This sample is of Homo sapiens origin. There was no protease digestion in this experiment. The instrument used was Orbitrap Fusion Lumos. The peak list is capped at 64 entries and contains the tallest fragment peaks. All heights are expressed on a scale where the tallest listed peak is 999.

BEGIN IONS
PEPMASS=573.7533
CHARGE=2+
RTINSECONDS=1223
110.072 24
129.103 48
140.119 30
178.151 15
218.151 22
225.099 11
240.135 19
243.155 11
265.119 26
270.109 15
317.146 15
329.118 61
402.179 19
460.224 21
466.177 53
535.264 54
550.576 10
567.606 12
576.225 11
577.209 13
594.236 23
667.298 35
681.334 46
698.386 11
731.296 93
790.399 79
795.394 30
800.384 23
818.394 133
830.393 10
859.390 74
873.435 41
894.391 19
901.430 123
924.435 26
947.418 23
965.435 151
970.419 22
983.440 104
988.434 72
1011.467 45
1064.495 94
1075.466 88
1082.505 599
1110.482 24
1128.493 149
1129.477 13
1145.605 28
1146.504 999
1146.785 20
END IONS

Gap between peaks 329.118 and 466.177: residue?
The residue mass of histidine (H) is 137.059, which matches the gap of 137.059.

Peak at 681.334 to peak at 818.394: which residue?
Peak-to-peak difference 137.060; matches histidine (H), residue mass 137.059.

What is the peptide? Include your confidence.
1) ASEKHQHM(ox)Y (prob. 99%)

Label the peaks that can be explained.
  329.118 y2+
  466.177 y3+
  594.236 y4+
  731.296 y5+
  859.390 y6+
  988.434 y7+
  1075.466 y8+
  681.334 b6+
  818.394 b7+
  965.435 b8+
  265.119 y2-CH4SO+
  402.179 y3-CH4SO+
  576.225 y4-H2O+
  577.209 y4-NH3+
  667.298 y5-CH4SO+
  795.394 y6-CH4SO+
  924.435 y7-CH4SO+
  970.419 y7-H2O+
  1011.467 y8-CH4SO+
  270.109 b3-H2O+
  535.264 b5-H2O+
  800.384 b7-H2O+
  901.430 b8-CH4SO+
  947.418 b8-H2O+
  790.399 a7+
  1146.504 precursor+
  110.072 imm H

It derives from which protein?
Carnitine O-palmitoyltransferase 1, liver isoform (CPT1A, P50416), residues 636 to 644.

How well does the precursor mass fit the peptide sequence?
Error -0.3 ppm vs. calculated m/z 573.7535.

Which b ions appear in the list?
b6, b7 and b8.

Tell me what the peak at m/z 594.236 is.
m/z: 594.236 | Ion: y4+ | Description: the last 4 residues (QHMY), charge 1+